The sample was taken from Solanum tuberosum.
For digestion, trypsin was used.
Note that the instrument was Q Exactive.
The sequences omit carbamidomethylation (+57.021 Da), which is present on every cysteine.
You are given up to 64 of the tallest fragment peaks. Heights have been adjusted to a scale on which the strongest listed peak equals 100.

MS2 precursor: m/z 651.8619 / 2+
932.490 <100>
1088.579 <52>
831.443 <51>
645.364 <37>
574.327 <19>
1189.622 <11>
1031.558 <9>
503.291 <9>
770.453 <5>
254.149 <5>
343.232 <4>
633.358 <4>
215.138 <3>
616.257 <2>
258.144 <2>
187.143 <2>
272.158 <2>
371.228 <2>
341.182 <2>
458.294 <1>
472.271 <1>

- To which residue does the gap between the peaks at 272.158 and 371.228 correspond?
  For a gap of 99.070, the match is valine (V), with residue mass 99.068.

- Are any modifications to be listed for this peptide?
  No, none to report.

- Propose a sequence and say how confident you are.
  LTGVTWAAGALSR - 0.99

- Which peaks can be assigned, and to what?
  a2 187.143, b2 215.138, b3-18 254.149, internal-TGV 258.144, b3 272.158, a4 343.232, b4 371.228, b5 472.271, y5 503.291, y6 574.327, y7 645.364, y8 831.443, y9 932.490, y10 1031.558, y11 1088.579, y12 1189.622

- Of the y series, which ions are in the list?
  y5, y6, y7, y8, y9, y10, y11 and y12.